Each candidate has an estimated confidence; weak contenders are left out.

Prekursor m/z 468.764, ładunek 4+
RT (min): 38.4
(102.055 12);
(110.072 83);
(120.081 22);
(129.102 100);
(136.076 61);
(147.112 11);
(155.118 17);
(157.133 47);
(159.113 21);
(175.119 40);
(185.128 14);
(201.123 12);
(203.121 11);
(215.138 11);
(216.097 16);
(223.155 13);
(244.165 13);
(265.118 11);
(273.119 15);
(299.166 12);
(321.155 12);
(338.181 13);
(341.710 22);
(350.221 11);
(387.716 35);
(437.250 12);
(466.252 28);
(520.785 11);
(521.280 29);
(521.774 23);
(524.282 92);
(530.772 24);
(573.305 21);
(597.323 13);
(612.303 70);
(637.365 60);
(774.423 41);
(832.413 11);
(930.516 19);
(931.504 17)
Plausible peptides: {"KLKEDISQGVHISVYR": "high, 99%"}
Modifications: none; Chemical formula: C83H138N24O25; Matched intensity: 55%; Cleavages seen: 8 of 15; Species: Homo sapiens; Measured neutral mass: 1871.027 Da; Order taken from the database: K1-I6, S7-Q8, G9-V10
Explained peaks: 175.119: y1, 338.181: y2, 437.250: y3, 524.282: y4, 637.365: y5, 774.423: y6, 387.716: y6^2, 930.516: y8, 573.305: y10^2, 321.155: y2-17, 520.785: y9-18^2, 521.280: y9-17^2, 597.323: b5-17, 299.166: b5-17^2, 201.123: internal IS, 216.097: internal SQ, 273.119: internal SQG, 102.055: imm. E, 110.072: imm. H, 136.076: imm. Y

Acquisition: Taxon: Homo sapiens. Conditions of this sample: material: peripheral blood mononuclear cells; treatment: untreated control; extract: nuclear proteins; method: Q Exactive LC-MS/MS. Enzyme used for proteolysis: trypsin. The experiment used HCD for fragmentation.